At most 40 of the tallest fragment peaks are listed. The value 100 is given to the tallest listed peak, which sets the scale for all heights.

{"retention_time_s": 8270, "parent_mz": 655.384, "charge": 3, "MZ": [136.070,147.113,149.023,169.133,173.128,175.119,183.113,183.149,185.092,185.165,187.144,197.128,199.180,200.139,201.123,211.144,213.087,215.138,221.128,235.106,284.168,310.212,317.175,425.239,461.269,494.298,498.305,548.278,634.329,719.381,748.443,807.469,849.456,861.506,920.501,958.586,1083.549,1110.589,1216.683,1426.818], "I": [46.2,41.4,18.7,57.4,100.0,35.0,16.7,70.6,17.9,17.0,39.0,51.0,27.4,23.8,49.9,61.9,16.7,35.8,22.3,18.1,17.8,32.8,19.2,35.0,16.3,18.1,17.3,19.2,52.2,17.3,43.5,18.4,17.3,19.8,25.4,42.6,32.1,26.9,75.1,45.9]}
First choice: LPVIDPISGNPLHILTHK (prob. 90%)
Modifications: none
Formula: C91H150N24O24
Intensity explained: 36%
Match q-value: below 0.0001
From protein: 5'-amp-activated protein kinase gamma-2 non-catalytic subunit transcript variant 2 (A0A3Q0KBF7)
Position in protein: 173-190
Organism: Schistosoma mansoni
Measured neutral mass: 1963.130 Da
Residues the ladder does not order: L1-P2, I4-D5, P6-N10, P11-L12, H13-I14, L15-T16
Ion assignments:
147.113: y1
183.149: a2
211.144: b2
284.168: y2
310.212: b3
425.239: internal PVID
498.305: y4
748.443: y6
958.586: y8
1216.683: b12
1426.818: y13

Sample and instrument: Origin (species): Schistosoma mansoni. Experimental condition: material: male head; time: adult, 45 days after mouse infection; sex: male. The peptides result from digestion with trypsin.